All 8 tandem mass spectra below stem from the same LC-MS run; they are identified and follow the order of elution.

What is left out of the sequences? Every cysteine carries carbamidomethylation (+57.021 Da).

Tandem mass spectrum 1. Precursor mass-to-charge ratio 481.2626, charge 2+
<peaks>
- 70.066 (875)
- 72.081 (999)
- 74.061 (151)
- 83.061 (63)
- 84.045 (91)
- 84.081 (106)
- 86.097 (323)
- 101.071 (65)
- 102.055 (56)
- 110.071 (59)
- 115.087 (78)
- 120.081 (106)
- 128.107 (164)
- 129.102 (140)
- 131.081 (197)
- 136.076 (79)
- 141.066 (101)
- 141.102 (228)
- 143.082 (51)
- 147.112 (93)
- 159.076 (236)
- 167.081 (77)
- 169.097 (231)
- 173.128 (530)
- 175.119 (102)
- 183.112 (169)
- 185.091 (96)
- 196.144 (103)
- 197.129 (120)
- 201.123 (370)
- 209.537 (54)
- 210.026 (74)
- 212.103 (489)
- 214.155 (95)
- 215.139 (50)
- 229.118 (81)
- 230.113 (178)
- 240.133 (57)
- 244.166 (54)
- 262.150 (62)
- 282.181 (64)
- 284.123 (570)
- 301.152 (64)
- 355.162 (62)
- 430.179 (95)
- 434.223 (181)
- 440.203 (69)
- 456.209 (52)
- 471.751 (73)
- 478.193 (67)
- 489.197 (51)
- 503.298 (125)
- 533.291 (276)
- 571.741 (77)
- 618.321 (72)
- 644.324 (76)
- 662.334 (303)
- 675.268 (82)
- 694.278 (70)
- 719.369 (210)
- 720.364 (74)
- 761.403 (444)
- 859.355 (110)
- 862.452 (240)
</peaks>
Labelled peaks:
y1+ +K 147.112
y4+ +GTE 434.223
y5+ +V 533.291
y6+ +E 662.334
y7+ +V 761.403
y8+ +T 862.452
b2+ +VT 201.123
y1-H2O+ 129.102
y6-H2O+ 644.324
b2-H2O+ 183.112
b3-H2O+ 282.181
a2+ 173.128
immonium V 72.081
immonium T 74.061
immonium E-H2O 84.045
immonium K-NH3 84.081
immonium E 102.055
Call: VTVEVGTEK [confident]
Molecular formula: C41H72N10O16
Mass error: -2.2 ppm
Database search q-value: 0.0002
Species: Amycolatopsis mediterranei
Measured neutral mass: 960.511 Da
Residues whose order the peaks leave open: G6-E8

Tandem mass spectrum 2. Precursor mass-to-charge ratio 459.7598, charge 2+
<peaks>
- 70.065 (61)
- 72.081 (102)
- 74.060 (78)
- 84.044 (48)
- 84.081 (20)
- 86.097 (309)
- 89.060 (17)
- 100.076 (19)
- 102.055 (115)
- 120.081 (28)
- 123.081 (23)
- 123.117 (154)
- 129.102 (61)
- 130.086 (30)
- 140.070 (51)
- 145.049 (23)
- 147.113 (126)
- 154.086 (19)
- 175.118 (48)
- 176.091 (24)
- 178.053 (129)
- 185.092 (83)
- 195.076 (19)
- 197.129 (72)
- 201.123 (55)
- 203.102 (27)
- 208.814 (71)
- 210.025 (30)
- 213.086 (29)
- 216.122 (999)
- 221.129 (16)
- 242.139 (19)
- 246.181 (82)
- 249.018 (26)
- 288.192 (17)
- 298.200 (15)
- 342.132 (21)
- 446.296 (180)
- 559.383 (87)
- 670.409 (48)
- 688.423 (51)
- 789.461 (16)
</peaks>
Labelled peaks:
y1+ +K 147.113
y2+ +V 246.181
y4+ +SL 446.296
y5+ +I 559.383
y6+ +E 688.423
y1-H2O+ 129.102
y1-NH3+ 130.086
y6-H2O+ 670.409
b2-H2O+ 213.086
b3-H2O+ 342.132
a1+ 102.055
a2+ 203.102
immonium V 72.081
immonium T 74.060
immonium E-H2O 84.044
immonium K-NH3 84.081
immonium L/I 86.097
Call: ETEISLVK [confident]
Molecular formula: C40H71N9O15
Mass error: -2.1 ppm
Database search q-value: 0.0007
Species: Amycolatopsis mediterranei
Measured neutral mass: 917.505 Da
Residues whose order the peaks leave open: E1-T2, S5-L6

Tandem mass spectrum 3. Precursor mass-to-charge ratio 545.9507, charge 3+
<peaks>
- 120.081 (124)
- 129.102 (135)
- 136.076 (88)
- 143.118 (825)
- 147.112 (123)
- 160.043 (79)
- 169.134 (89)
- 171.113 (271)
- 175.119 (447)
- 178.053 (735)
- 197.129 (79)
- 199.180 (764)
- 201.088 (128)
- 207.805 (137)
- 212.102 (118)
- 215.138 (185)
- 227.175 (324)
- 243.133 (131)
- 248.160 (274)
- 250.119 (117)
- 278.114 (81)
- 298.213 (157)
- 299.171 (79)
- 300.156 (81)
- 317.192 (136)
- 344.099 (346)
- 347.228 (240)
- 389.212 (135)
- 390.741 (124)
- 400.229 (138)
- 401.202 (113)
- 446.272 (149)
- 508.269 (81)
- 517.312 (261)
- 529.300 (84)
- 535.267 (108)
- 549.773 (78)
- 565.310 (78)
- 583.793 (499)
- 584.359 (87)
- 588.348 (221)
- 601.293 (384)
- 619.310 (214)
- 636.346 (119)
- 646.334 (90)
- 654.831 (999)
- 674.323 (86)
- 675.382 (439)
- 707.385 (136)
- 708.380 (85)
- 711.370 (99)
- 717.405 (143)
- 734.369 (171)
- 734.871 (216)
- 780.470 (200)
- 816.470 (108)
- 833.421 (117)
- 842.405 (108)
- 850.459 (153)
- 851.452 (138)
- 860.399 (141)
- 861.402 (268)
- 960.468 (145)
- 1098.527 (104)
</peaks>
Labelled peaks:
y1+ +R 175.119
y3+ +AA 317.192
y7+ 674.323
y8+ +W 860.399
b2+ +AV 171.113
a2+ 143.118
Call: AVGLQAHVWNGADAAR [fairly confident]
Molecular formula: C71H110N24O21
Mass error: +1.5 ppm
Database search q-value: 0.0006
Species: Amycolatopsis mediterranei
Measured neutral mass: 1634.830 Da
Residues whose order the peaks leave open: A1-V2, G3-V8, N10-D13

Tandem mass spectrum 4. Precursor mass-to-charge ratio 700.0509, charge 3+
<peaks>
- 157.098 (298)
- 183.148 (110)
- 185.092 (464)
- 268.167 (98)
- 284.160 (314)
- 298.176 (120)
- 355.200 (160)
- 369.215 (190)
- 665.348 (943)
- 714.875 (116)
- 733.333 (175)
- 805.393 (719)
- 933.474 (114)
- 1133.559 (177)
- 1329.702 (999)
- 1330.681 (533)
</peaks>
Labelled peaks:
y6+ 805.393
y9+ +AEK 1133.559
y11+ +PV 1329.702
y11++ 665.348
y12++ +V 714.875
b2+ +SP 185.092
b3+ +I 298.176
b4+ +A 369.215
a2+ 157.098
int(PVA) 268.167
Call: SPIATTVVPVAEKPAWFER [fairly confident]
Molecular formula: C98H152N24O27
Mass error: +2.4 ppm
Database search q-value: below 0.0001
Species: Amycolatopsis mediterranei
Measured neutral mass: 2097.131 Da
Residues whose order the peaks leave open: S1-P2, T5-V7, P9-V10, A11-K13, P14-R19

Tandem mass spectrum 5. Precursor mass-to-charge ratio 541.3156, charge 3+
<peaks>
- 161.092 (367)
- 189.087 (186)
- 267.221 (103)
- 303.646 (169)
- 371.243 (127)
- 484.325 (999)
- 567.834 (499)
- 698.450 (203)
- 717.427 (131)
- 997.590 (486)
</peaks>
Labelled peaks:
y4+ 484.325
y6+ +TL 698.450
y9+ +GLE 997.590
y10++ +H 567.834
y13++ +SLV 717.427
b2+ +TS 189.087
a2+ 161.092
Call: TSSLVHGLETLPVRL [fairly confident]
Molecular formula: C72H124N20O22
Mass error: +3.1 ppm
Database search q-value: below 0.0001
Species: Amycolatopsis mediterranei
Measured neutral mass: 1620.925 Da
Residues whose order the peaks leave open: T1-S2, S3-V5, G7-E9, T10-L11, P12-L15

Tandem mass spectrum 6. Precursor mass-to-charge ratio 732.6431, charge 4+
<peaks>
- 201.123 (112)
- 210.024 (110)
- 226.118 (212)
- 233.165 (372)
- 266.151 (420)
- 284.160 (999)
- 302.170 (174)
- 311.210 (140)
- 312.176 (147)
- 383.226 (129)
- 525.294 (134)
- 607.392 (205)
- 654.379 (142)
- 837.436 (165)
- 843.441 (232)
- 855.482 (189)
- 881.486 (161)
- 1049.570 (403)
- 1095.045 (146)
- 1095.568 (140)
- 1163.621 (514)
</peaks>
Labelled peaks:
y2+ +HR 312.176
y5+ +TQL 654.379
y7+ +NL 881.486
y9+ +PA 1049.570
y9++ 525.294
y11+ +GG 1163.621
y21++ 1095.045
b2+ +LS 201.123
b3+ +T 302.170
b3-H2O+ 284.160
b4-H2O+ 383.226
int(PAG) 226.118
Call: LSTVPAGIAAEAHAYLAQGGPANLTQLHR [fairly confident]
Molecular formula: C129H207N39O39
Mass error: +0.7 ppm
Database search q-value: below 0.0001
Species: Amycolatopsis mediterranei
Measured neutral mass: 2926.543 Da
Residues whose order the peaks leave open: L1-S2, V4-I8, A9-Q18, P21-A22, N23-L24, T25-L27, H28-R29

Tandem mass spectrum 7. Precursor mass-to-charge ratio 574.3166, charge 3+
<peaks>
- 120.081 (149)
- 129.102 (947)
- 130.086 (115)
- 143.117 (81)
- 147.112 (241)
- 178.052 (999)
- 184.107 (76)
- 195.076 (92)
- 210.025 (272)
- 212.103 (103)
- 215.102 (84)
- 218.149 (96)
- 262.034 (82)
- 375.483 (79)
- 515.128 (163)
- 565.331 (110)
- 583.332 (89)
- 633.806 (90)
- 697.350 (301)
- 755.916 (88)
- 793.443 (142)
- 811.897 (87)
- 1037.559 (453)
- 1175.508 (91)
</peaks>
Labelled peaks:
y1+ +K 147.112
y5+ 565.331
y7+ +DL 793.443
y9+ +PF 1037.559
y10++ +K 583.332
b2+ +NP 212.103
y1-H2O+ 129.102
y1-NH3+ 130.086
b2-NH3+ 195.076
a2+ 184.107
immonium F 120.081
Call: NPGSSIKPFDLTGFLK [fairly confident]
Molecular formula: C80H125N19O23
Mass error: +4.9 ppm
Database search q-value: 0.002
Species: Amycolatopsis mediterranei
Measured neutral mass: 1719.928 Da
Residues whose order the peaks leave open: N1-P2, G3-I6, P8-F9, D10-L11, T12-L15

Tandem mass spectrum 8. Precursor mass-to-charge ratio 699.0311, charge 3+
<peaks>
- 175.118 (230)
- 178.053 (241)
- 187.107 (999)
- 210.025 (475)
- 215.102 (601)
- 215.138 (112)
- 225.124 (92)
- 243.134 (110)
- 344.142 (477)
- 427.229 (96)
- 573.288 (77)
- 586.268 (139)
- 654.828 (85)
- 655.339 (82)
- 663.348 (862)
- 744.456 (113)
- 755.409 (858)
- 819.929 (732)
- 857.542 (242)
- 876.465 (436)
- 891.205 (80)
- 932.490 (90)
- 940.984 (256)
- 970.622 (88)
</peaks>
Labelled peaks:
y1+ +R 175.118
y11++ 663.348
y13++ +IA 755.409
y14++ +E 819.929
y15++ +L 876.465
y16++ +E 940.984
b2+ +DV 215.102
b3+ +E 344.142
b5+ +LE 586.268
y11-NH3++ 654.828
y16-NH3++ 932.490
a2+ 187.107
int(EL-CO) 215.138
int(EL-H2O) 225.124
int(EL) 243.134
Call: DVELEIAPSGLELRPWDR [fairly confident]
Molecular formula: C93H147N25O30
Mass error: -1.5 ppm
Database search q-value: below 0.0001
Species: Amycolatopsis mediterranei
Measured neutral mass: 2094.071 Da
Residues whose order the peaks leave open: D1-V2, I6-A7, P8-D17
Probable second peptide in the scan: LGANAILGVSLAVAK [z=2] - b5+ 427.229, y8+ 744.456, y9+ 857.542, y10+ 970.622

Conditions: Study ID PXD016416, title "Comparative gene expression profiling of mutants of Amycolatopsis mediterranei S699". Sample: Amycolatopsis mediterranei S699. The sample: material: cells. The digestion used trypsin. Instrument = Q Exactive.